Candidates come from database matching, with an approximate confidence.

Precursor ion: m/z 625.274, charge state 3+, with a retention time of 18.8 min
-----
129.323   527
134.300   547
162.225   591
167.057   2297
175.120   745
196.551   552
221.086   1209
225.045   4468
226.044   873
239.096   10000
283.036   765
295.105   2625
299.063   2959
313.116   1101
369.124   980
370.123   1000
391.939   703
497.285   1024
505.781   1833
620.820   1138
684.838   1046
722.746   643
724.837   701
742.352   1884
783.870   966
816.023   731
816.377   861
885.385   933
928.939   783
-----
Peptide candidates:
1. NEM[Oxidation]DENDQTQRPPQR (90%)
Mods: oxidation on M3 | Intensity explained: 15% | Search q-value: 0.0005 | Taxon: Sparus aurata
Peak assignments: 175.120 -> y1, 497.285 -> y4, 505.781 -> y8(2+), 684.838 -> y11(2+), 742.352 -> y12(2+)

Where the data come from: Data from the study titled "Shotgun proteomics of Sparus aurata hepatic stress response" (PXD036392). Sample source (organism): Sparus aurata. Sample conditions: material: liver; trial: hypoxia; time: 48 h. Protein cleavage by trypsin. The experiment used Q Exactive as its mass spectrometer.